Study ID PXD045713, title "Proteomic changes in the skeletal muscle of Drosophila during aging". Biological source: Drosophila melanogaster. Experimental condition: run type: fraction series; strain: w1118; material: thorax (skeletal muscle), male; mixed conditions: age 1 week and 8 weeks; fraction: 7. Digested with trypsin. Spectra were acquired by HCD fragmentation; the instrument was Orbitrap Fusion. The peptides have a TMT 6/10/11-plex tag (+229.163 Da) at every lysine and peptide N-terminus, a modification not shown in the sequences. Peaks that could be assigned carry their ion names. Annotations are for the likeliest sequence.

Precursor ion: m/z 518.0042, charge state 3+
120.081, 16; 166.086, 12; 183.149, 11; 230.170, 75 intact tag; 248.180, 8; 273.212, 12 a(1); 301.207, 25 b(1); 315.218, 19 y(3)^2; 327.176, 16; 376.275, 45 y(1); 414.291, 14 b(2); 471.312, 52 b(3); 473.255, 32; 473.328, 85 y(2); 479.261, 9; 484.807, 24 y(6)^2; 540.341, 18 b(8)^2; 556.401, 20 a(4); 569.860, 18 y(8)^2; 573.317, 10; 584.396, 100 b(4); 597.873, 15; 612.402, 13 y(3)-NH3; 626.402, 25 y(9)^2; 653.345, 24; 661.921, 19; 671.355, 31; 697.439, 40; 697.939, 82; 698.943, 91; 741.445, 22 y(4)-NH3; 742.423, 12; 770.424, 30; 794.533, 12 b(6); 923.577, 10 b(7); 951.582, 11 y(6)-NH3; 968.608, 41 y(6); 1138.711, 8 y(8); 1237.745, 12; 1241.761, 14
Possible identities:
* ALGLPIERPK | 99%
Mods: only the fixed ones | Precursor mass error: -0.4 ppm | Intensity explained: 57% | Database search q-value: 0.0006 | Observed mass: 1550.991 Da